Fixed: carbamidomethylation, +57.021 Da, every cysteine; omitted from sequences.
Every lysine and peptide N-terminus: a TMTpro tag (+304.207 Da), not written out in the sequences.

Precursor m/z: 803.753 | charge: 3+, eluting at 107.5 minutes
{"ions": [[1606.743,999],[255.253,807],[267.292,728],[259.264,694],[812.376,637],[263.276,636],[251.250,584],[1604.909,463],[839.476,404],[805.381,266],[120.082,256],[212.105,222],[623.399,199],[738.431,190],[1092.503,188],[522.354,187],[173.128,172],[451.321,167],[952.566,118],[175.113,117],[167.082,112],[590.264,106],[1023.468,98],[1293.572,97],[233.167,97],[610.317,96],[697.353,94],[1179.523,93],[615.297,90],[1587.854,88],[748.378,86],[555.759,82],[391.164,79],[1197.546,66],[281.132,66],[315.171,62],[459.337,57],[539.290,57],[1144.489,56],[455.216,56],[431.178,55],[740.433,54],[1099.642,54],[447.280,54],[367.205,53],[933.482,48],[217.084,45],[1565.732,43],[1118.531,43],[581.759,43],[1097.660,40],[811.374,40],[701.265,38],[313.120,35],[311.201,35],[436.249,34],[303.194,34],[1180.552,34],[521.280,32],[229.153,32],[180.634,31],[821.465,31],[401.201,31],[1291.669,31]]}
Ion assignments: 451.32 (y1); 522.35 (y2); 623.40 (y3); 738.43 (y4); 839.48 (y5); 952.57 (y6); 1099.64 (y7); 539.29 (b2); 610.32 (b3); 697.35 (b4); 812.38 (b5); 1023.47 (b7); 1197.55 (b9); 821.47 (y5-18); 521.28 (b2-18); 748.38 (b5-64); 1092.50 (b8-18); 1179.52 (b9-18); 1293.57 (b10-17); 120.08 (F immonium)
Ranked matches:
- M(+15.99)SASDPNSSIFLTDTAK: 99%
Mods: oxidation on M1; Monoisotopic mass: 2408.2390 Da; Bonds covered: 13 of 16; Source protein: Tryptophan--tRNA ligase, cytoplasmic (Wars1, A0A8C2MNR7); Location: 354-370; Precursor neutral mass: 2408.237 Da; Order not shown by the fragments: M1-S2, P6-N7

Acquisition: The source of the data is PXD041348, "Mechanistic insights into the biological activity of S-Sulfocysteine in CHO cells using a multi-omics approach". Sample origin: Cricetulus griseus. Recorded for this sample: run type: fraction series; strain: CHO-K1 GS; material: cells; extract: tryptic peptides, high pH reversed-phase fraction; fraction: fraction 3. Digestion: trypsin. MS instrument: timsTOF Pro.